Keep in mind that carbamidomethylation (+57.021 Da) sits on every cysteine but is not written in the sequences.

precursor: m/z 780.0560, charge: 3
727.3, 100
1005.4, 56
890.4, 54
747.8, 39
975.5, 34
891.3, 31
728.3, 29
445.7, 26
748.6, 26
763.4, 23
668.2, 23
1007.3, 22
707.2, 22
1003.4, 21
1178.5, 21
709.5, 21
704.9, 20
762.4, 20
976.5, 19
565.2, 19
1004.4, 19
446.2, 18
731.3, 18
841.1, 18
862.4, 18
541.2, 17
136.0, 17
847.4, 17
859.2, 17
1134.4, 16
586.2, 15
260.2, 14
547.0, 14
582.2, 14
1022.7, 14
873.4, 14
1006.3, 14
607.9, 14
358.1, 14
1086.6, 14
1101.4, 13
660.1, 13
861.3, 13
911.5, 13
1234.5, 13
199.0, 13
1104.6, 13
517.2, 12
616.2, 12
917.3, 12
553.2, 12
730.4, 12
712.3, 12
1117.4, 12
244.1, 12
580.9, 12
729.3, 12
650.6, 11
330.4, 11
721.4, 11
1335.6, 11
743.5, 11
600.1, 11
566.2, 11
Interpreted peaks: b7 at 727.3; y9 at 1005.4; b8 at 890.4; b18++ at 975.5; b8 isotope at 891.3; b7 isotope at 728.3; b8++ at 445.7; y12++ at 668.2; b9 at 1003.4; a8 at 862.4; immonium Y at 136.0; y7 at 847.4; y2 at 260.2; b8-NH3 at 873.4; y9 isotope at 1006.3; y11 at 1234.5; b10 at 1104.6; b10++ at 553.2; y12 at 1335.6
ID: GRPTVTDYITTQGTTNENEIK, probability 90%
PTMs: none
Formula: C98H160N28O38
Intensity explained: 42%
Bonds covered: 8 of 20
Protein match: Probable copper-transporting ATPase SynA (Tery_1307, Q116E1)
Location: 439-459
Taxon: Trichodesmium erythraeum
Measured neutral mass: 2337.146 Da
Order not fixed by the main ion series: G1-D7, T11-Q12, G13-T14, T15-N18, I20-K21

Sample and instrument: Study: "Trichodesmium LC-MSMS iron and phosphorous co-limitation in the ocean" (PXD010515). Source species: Trichodesmium erythraeum IMS101. Sample conditions: strain: IMS101. The proteins had been digested by trypsin. MS used: Orbitrap Fusion. Fragments were measured at unit resolution, so match them within 0.5 m/z.